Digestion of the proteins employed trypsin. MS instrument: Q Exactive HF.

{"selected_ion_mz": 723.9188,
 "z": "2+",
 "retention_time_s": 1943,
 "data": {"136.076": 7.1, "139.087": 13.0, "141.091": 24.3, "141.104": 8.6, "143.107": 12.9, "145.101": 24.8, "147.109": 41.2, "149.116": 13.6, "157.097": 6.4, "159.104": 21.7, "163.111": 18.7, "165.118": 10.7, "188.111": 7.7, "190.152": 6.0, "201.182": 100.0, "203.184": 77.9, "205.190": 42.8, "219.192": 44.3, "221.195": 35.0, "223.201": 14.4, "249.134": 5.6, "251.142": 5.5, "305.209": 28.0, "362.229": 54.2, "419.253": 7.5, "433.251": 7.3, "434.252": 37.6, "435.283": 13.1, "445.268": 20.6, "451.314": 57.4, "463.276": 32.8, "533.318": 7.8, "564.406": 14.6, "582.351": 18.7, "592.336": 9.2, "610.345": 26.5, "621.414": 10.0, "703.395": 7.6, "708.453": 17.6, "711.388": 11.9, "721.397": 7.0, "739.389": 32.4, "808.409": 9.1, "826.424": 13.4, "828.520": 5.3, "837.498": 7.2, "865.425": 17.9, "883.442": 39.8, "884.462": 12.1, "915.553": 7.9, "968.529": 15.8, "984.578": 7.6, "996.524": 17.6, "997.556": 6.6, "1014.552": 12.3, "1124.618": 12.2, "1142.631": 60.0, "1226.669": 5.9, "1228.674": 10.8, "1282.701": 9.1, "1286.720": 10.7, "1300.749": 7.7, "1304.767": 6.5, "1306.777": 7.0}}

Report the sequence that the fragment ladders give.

Precursor m/z = 723.9188, charge = 2+, neutral mass = 1445.823 Da.

y series (read from the C-terminus; start 19.018, water plus a proton):
y1 451.314: +432.296 = K(+304.21)
y2 564.406: +113.092 = L/I
y3 621.414: +57.008 = G
y4 708.453: +87.039 = S
y5 837.498: +129.045 = E
y6 984.578: +147.080 = F
From the end of the y ladder to the whole peptide (MH+): 462.25 = a gap, left open

b ladder as read from the N-terminus, with a proton (1.007) as the base:
b1 362.229: +361.222 = G with the terminal +304.21
b2 463.276: +101.047 = T
b3 610.345: +147.069 = F
b4 739.389: +129.044 = E
b5 826.424: +87.035 = S
b6 883.442: +57.018 = G
b7 996.524: +113.082 = L/I
Remaining mass between the last b ion and MH+ - H2O: 432.30 = K(+304.21)

Assigned peptide [+304.2054]-GTFESGLK[+304.2054], theoretical mass 1445.834 Da. Telling L from I takes more than these masses.

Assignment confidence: 0.99
Identified fragments: 305.209 = tag ion; 362.229 = b1; 419.253 = y5^2; 435.283 = a2; 445.268 = b2-H2O; 451.314 = y1; 463.276 = b2; 564.406 = y2; 582.351 = a3; 592.336 = b3-H2O; 610.345 = b3; 621.414 = y3; 708.453 = y4; 739.389 = b4; 808.409 = b5-H2O; 826.424 = b5; 837.498 = y5; 865.425 = b6-H2O; 883.442 = b6; 968.529 = a7; 984.578 = y6; 996.524 = b7